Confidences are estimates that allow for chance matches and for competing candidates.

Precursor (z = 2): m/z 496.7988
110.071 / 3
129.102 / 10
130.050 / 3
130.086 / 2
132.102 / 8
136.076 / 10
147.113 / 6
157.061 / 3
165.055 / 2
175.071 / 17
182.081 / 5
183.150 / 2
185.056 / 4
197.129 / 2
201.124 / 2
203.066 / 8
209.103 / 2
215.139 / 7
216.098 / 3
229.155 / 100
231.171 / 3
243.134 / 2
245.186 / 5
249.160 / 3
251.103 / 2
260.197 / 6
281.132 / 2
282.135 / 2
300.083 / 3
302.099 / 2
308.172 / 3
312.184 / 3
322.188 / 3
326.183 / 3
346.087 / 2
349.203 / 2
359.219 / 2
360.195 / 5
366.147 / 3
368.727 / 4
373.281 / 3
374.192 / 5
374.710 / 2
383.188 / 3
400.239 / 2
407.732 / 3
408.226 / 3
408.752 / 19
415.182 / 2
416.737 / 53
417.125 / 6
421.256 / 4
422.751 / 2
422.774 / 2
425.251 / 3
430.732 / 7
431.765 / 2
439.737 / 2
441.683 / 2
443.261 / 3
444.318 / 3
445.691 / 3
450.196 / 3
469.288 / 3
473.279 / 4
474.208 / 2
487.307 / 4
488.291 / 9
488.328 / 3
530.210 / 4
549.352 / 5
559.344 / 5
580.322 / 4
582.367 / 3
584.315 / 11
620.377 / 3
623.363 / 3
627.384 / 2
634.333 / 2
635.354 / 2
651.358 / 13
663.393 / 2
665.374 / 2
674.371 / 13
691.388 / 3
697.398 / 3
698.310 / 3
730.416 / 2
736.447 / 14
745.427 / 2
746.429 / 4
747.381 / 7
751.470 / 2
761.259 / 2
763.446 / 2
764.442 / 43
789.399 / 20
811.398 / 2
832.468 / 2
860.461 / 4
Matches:
1) TNKVHAIPL - very high, 99%
Elemental formula: C45H77N13O12 | Cleavages seen: 6 of 8 | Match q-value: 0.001 | Stretches of unproven order: T1-N2, K3-V4
Ion assignments: immonium H at 110.07; y1 at 132.10; b2 at 216.10; y2 at 229.16; int. VHA at 308.17; int. HAI at 322.19; b6 2+ at 326.18; int. VHAI at 421.26; b4-H2O at 425.25; b4 at 443.26; b5 at 580.32; a6 at 623.36; b6-NH3 at 634.33; b6 at 651.36; a7 at 736.45; b7-H2O at 746.43; b7 at 764.44

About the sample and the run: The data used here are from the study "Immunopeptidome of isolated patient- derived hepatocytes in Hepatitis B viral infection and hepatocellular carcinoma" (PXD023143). Source species: Homo sapiens. The spectra come from peptides that were not subjected to protease digestion. Instrument = Orbitrap Fusion Lumos; fragmentation = HCD.